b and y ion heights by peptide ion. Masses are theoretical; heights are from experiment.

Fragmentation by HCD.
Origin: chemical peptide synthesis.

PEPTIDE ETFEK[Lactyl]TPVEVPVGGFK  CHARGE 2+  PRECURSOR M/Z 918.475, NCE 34
604.345,100.0 y6
1028.578,72.2 y10
1129.625,25.8 y11
408.224,17.8 y4
703.414,17.1 y7
832.456,10.7 y8
231.098,6.4 b2
147.113,6.2 y1
1329.741,6.1 y12
378.166,6.0 b3
931.525,4.7 y9
507.209,4.2 b4
294.181,3.1 y2
351.203,2.9 y3
507.293,2.8 y5
707.325,2.3 b5
1458.784,1.8 y13
514.792,1.8 y10^2+
808.372,1.4 b6

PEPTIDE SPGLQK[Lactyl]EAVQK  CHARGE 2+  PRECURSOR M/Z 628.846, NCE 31
585.330,100.0 y10^2+
242.114,96.4 b3
147.113,72.7 y1
1072.600,53.4 y9
902.494,52.6 y7
185.092,52.1 b2
774.436,51.3 y6
275.171,46.6 y2
445.277,30.8 y4
574.320,29.7 y5
355.198,24.3 b4
483.256,22.6 b5
883.452,22.5 b8
374.240,19.9 y3
1015.578,16.4 y8
982.520,13.8 b9
683.372,11.5 b6
442.230,11.3 b8^2+
451.751,10.8 y7^2+
812.415,8.3 b7
536.803,4.8 y9^2+
406.711,4.2 b7^2+
508.293,4.1 y8^2+
1110.579,4.1 b10
1169.652,1.0 y10
491.764,0.7 b9^2+
387.721,0.3 y6^2+

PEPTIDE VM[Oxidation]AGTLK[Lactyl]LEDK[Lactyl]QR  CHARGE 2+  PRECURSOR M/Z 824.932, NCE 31
1060.563,100.0 y7
1173.647,42.9 y8
860.447,28.5 y6
1402.754,26.7 y11
247.111,24.5 b2
747.363,18.6 y5
618.321,12.9 y4
175.119,11.9 y1
1331.717,11.2 y10
318.148,10.8 b3
503.294,8.5 y3
1274.695,7.0 y9
303.178,5.0 y2
375.170,4.4 b4
775.398,4.0 y12^2+
789.417,3.1 b7
476.217,2.6 b5
589.301,1.5 b6
587.327,1.4 y8^2+
701.880,1.3 y11^2+
530.785,0.9 y7^2+

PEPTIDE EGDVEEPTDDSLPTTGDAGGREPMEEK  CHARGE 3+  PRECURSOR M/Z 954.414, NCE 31
1101.995,100.0 y21^2+
787.859,72.4 y15^2+
302.098,63.5 b3
1574.712,62.9 y15
1103.515,45.0 y10
530.209,39.1 b5
887.917,29.6 y17^2+
945.431,28.1 y18^2+
401.167,25.5 b4
276.155,20.2 y2
1053.468,17.7 y20^2+
633.291,15.5 y5
1231.037,14.7 y23^2+
659.252,13.7 b6
147.113,12.6 y1
405.198,12.4 y3
1376.611,12.4 y13
552.261,11.9 y10^2+
844.401,10.3 y16^2+
1002.944,9.6 y19^2+
975.456,8.2 y8
187.071,8.1 b2
1275.563,6.9 y12
1032.478,5.5 y9
739.333,5.3 y14^2+
1166.516,4.5 y22^2+
609.775,3.3 y11^2+
1384.575,2.4 b13
203.103,2.4 y3^2+
1218.542,2.3 y11
756.305,1.8 b7
857.352,1.7 b8
1889.854,1.6 y18
1087.406,1.4 b10
762.334,1.4 y6
1774.828,1.4 y17
918.435,1.1 y7
1687.796,1.1 y16
1829.756,1.0 b18
536.238,0.9 y4
1287.522,0.7 b12
1477.659,0.6 y14
1758.719,0.4 b17

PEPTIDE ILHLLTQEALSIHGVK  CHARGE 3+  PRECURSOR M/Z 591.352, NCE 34
640.378,100.0 y6
753.462,72.2 y7
364.234,66.7 b3
824.499,46.1 y8
440.262,40.2 y4
553.346,37.4 y5
477.318,33.7 b4
147.113,32.4 y1
590.402,27.5 b5
953.541,25.8 y9
303.203,21.8 y3
948.551,21.6 b8
1019.588,19.4 b9
819.509,17.4 b7
474.779,16.1 b8^2+
320.692,15.9 y6^2+
691.450,15.0 b6
377.235,14.0 y7^2+
346.229,9.6 b6^2+
412.753,7.8 y8^2+
227.175,7.0 b2

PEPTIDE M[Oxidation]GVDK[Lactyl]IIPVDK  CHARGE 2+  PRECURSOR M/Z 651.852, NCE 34
458.261,100.0 y4
262.140,29.3 y2
999.572,20.3 y8
304.133,18.0 b3
571.345,17.8 y5
205.064,16.8 b2
147.113,12.7 y1
684.429,9.1 y6
732.360,8.7 b6
619.276,6.9 b5
884.545,6.5 y7
419.159,5.4 b4
845.444,3.7 b7
361.208,3.7 y3
1155.662,3.4 y10
1098.641,2.7 y9
500.290,1.4 y8^2+

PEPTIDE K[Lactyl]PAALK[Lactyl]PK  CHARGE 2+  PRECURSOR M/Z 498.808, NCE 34
244.166,100.0 y2
369.213,33.2 b3
440.250,29.3 b4
147.113,18.7 y1
553.334,5.6 b5
298.176,4.8 b2

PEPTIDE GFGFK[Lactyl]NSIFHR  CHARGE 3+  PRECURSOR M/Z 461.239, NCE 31
459.246,100.0 y3
175.119,78.8 y1
773.405,77.5 y6
589.309,67.5 y9^2+
205.097,45.2 b2
487.264,45.0 y7^2+
572.330,33.7 y4
312.178,30.4 y2
659.362,20.7 y5
387.206,15.6 y6^2+
230.127,14.6 y3^2+
973.521,14.3 y7
560.799,6.9 y8^2+
604.298,6.8 b10^2+
262.119,5.1 b3
330.185,3.7 y5^2+
156.593,1.5 y2^2+
662.844,1.0 y10^2+
810.378,1.0 b7
362.177,1.0 b6^2+

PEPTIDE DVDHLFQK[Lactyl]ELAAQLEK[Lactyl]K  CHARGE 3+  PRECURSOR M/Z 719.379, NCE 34
859.488,100.0 y7
855.400,94.3 b7
1184.558,94.1 b9
788.451,89.9 y6
347.229,88.5 y2
580.273,63.8 b5
528.261,58.3 b8^2+
727.341,56.7 b6
589.356,56.4 y4
972.572,44.6 y8
1055.516,44.6 b8
467.188,42.4 b4
717.414,41.6 y5
476.271,39.2 y3
147.113,31.5 y1
592.783,31.0 b9^2+
1101.615,22.3 y9
1297.642,10.7 b10
649.325,9.8 b10^2+
1368.679,7.5 b11

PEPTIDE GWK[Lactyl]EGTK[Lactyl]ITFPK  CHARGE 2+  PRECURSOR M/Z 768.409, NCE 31
444.224,100.0 b3
244.166,95.0 y2
1092.594,91.7 y9
244.108,85.4 b2
963.551,64.0 y8
391.234,50.9 y3
147.113,38.7 y1
492.282,36.9 y4
1292.710,25.3 y10
605.366,23.0 y5
646.858,16.7 y10^2+
805.482,8.8 y6
573.267,8.5 b4
906.529,3.5 y7
731.336,3.3 b6
366.172,2.7 b6^2+
1145.584,1.6 b9
630.288,1.0 b5
1389.705,0.9 b11
1044.536,0.4 b8

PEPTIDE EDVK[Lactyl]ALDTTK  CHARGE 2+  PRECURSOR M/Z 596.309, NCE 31
648.356,100.0 y6
245.077,48.5 b2
848.472,47.9 y7
577.319,46.6 y5
147.113,35.0 y1
464.235,29.3 y4
248.160,17.5 y2
349.208,17.3 y3
424.740,15.3 y7^2+
947.541,14.1 y8
344.145,6.9 b3
474.274,6.0 y8^2+
523.256,3.9 b9^2+
544.261,3.4 b4
615.298,3.4 b5
1062.568,3.1 y9
289.163,1.5 y5^2+
728.383,0.9 b6

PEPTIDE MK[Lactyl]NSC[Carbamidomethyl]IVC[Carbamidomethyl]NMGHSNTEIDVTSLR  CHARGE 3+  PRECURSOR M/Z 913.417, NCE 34
1234.627,100.0 y11
332.164,95.3 b2
175.119,92.5 y1
575.351,82.3 y5
1428.708,54.5 y13
690.378,36.6 y6
1033.552,33.4 y9
446.207,33.1 b3
1371.686,32.6 y12
803.462,28.4 y7
476.283,26.7 y4
1147.595,25.5 y10
1204.044,21.0 y21^2+
932.505,19.8 y8
288.203,18.1 y2
1673.791,17.7 y15
375.235,16.0 y3
837.399,13.3 y15^2+
533.239,13.0 b4
1559.748,12.8 y14
686.347,7.5 y12^2+

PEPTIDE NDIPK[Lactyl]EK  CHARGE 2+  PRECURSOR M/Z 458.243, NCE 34
573.324,100.0 y4
230.077,37.6 b2
147.113,28.1 y1
476.271,15.8 y3
686.408,13.2 y5
343.161,8.0 b3
287.166,7.6 y4^2+
276.155,5.2 y2
801.435,2.0 y6